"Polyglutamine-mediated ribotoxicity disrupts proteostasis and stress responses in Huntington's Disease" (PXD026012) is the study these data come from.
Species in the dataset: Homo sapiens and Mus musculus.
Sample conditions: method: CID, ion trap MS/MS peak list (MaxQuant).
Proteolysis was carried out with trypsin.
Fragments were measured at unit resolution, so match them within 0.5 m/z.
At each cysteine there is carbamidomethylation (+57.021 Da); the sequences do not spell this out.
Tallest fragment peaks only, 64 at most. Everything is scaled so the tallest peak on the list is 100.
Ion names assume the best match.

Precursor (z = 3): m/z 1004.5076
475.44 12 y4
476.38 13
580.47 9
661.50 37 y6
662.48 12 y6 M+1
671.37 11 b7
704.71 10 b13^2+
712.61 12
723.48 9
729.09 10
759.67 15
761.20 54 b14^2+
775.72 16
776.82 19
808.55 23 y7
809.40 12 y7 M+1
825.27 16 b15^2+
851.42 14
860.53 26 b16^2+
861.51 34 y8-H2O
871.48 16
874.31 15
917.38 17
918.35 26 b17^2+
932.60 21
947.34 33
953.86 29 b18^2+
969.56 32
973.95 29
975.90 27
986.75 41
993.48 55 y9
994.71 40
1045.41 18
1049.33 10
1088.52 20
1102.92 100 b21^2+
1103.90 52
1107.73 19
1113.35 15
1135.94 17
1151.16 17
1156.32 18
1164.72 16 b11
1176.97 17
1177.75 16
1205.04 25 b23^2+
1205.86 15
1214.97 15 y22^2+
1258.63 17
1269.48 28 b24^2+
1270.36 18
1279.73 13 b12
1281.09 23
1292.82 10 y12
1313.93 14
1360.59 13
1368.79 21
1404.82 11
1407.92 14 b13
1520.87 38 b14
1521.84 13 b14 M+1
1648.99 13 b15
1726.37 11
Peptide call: [Carbamyl]-SGLAIVSQHDLDQLQADAINAFGESLQK
Reliability: low